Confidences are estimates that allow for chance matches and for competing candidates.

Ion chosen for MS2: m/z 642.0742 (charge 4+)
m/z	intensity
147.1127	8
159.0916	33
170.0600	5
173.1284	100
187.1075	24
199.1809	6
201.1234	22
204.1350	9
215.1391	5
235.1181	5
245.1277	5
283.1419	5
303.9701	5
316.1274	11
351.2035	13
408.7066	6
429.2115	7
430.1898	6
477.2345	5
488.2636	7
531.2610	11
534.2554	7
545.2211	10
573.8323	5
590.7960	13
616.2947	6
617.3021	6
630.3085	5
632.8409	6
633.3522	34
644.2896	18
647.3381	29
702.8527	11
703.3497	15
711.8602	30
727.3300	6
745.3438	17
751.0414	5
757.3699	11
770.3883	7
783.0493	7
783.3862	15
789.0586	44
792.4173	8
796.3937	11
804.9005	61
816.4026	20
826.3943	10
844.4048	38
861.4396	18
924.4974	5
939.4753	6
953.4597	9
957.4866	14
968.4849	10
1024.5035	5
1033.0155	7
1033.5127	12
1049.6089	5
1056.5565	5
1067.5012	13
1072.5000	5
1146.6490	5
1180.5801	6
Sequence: TVGGK[+58.0055]EDVIWELLNHAQEHFGK
P(correct): 70%
Measured neutral mass: 2564.268 Da
Matched peaks:
y1: 147.1127
y2: 204.1350
y3: 351.2035
y4: 488.2636
y5: 617.3021
y7: 816.4026
y7++: 408.7066
y8: 953.4597
y8++: 477.2345
y9: 1067.5012
y9++: 534.2554
y10: 1180.5801
y10++: 590.7960
y11++: 647.3381
y12++: 711.8602
y13++: 804.9005
y14++: 861.4396
y16++: 968.4849
y17++: 1033.0155
y18+++: 751.0414
y20+++: 789.0586
b2: 201.1234
b6: 630.3085
b7: 745.3438
b8: 844.4048
b9: 957.4866
y2-NH3: 187.1075
y12-H2O++: 702.8527
y12-NH3++: 703.3497
y13-NH3++: 796.3937
y17-NH3++: 1024.5035
b7-H2O: 727.3300
b8-H2O: 826.3943
b9-H2O: 939.4753
a2: 173.1284
int. WE: 316.1274
int. IWE: 429.2115
imm. W: 159.0916
y17++ isotope: 1033.5127

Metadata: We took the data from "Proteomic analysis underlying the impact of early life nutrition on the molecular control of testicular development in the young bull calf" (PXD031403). The specimen is from Bos taurus. Conditions of this sample: material: testes parenchyma. Cleaved with trypsin. Spectra were acquired by HCD fragmentation; the instrument was Q Exactive.